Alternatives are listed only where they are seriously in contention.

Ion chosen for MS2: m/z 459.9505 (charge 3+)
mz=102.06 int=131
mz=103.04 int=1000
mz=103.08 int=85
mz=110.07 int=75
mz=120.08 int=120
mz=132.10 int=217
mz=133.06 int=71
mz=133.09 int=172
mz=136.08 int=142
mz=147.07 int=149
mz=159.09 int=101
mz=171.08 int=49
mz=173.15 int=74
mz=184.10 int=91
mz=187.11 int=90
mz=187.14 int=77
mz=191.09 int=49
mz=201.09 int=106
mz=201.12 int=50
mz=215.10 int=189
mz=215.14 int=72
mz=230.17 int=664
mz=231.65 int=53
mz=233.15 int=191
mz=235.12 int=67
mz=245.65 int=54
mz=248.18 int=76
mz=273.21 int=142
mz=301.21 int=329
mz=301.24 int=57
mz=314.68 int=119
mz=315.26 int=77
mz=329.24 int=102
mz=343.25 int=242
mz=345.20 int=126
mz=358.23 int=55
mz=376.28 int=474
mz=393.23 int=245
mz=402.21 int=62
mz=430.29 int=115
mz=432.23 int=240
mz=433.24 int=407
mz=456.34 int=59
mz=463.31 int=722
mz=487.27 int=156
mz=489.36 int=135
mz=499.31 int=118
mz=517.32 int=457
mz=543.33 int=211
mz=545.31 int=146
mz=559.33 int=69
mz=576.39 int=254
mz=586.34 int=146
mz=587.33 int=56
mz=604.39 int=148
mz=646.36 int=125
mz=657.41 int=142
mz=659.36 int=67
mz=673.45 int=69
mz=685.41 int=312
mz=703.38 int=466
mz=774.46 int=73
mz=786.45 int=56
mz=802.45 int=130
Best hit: (tmt)-DSLTGVLSK(tmt), high, 99%
Calculated mass: 1376.8281 Da; Error: +1.2 ppm; Matched intensity: 31%; Bonds covered: 8 of 8; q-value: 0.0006; Peptide ends: one end was not made by the enzyme; Order not fixed by the main ion series: none
Marked peaks:
mz=102.06 int=131 ?
mz=103.04 int=1000 ?
mz=103.08 int=85 ?
mz=110.07 int=75 ?
mz=120.08 int=120 ?
mz=132.10 int=217 ?
mz=133.06 int=71 ?
mz=133.09 int=172 ?
mz=136.08 int=142 ?
mz=147.07 int=149 ?
mz=159.09 int=101 ?
mz=171.08 int=49 ?
mz=173.15 int=74 ?
mz=184.10 int=91 ?
mz=187.11 int=90 ?
mz=187.14 int=77 ?
mz=191.09 int=49 ?
mz=201.09 int=106 ?
mz=201.12 int=50 ?
mz=215.10 int=189 ?
mz=215.14 int=72 ?
mz=230.17 int=664 cleaved tag
mz=231.65 int=53 ?
mz=233.15 int=191 ?
mz=235.12 int=67 ?
mz=245.65 int=54 ?
mz=248.18 int=76 ?
mz=273.21 int=142 ?
mz=301.21 int=329 ?
mz=301.24 int=57 ?
mz=314.68 int=119 ?
mz=315.26 int=77 ?
mz=329.24 int=102 ?
mz=343.25 int=242 ?
mz=345.20 int=126 b1
mz=358.23 int=55 y5-NH3++
mz=376.28 int=474 y1
mz=393.23 int=245 ?
mz=402.21 int=62 ?
mz=430.29 int=115 ?
mz=432.23 int=240 b2
mz=433.24 int=407 ?
mz=456.34 int=59 ?
mz=463.31 int=722 y2
mz=487.27 int=156 ?
mz=489.36 int=135 ?
mz=499.31 int=118 ?
mz=517.32 int=457 ?
mz=543.33 int=211 ?
mz=545.31 int=146 b3
mz=559.33 int=69 ?
mz=576.39 int=254 y3
mz=586.34 int=146 ?
mz=587.33 int=56 ?
mz=604.39 int=148 ?
mz=646.36 int=125 b4
mz=657.41 int=142 ?
mz=659.36 int=67 ?
mz=673.45 int=69 ?
mz=685.41 int=312 ?
mz=703.38 int=466 b5
mz=774.46 int=73 a6
mz=786.45 int=56 ?
mz=802.45 int=130 b6

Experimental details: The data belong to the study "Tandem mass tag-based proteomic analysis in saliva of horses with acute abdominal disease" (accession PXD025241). Sample organism: Equus caballus. Recorded for this sample: material: saliva; mixed conditions: acute abdominal disease and healthy horses with pooled internal standard. The digestion used trypsin. The mass spectrometer was Q Exactive Plus.